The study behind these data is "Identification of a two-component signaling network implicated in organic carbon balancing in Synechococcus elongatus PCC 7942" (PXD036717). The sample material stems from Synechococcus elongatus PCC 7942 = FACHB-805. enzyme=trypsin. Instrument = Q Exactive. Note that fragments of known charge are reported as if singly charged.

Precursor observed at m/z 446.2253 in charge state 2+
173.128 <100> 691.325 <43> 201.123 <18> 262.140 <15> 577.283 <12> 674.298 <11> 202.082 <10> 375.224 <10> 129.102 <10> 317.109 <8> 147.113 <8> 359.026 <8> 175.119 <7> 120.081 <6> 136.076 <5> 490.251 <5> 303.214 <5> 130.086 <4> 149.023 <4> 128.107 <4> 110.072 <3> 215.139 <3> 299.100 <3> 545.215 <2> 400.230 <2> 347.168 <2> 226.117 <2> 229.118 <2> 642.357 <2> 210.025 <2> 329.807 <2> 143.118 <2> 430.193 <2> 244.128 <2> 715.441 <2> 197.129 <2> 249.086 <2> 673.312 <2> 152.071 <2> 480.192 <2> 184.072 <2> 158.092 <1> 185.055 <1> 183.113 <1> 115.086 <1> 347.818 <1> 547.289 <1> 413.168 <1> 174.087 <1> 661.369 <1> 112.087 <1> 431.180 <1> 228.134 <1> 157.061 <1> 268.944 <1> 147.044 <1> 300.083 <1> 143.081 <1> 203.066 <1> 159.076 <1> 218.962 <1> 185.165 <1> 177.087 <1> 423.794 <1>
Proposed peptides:
1) SLNSDLDK, probability 0.99
Formula: C36H62N10O16
Calculated monoisotopic mass: 890.4345 Da
Neutral mass: 890.436 Da
Order not shown by the fragments: S1-L2
Peak labels: 129.102 y1-H2O, 130.086 y1-NH3, 147.113 y1, 173.128 a2, 174.087 internal NS-CO, 183.113 b2-H2O, 184.072 internal NS-H2O, 185.055 internal SD-H2O, 201.123 b2, 202.082 internal NS, 203.066 internal SD, 228.134 internal LN, 229.118 internal DL, 244.128 y2-H2O, 262.140 y2, 299.100 internal NSD-H2O, 317.109 internal NSD, 375.224 y3, 430.193 internal LNSD, 431.180 internal SDLD, 490.251 y4, 577.283 y5, 673.312 y6-H2O, 674.298 y6-NH3, 691.325 y6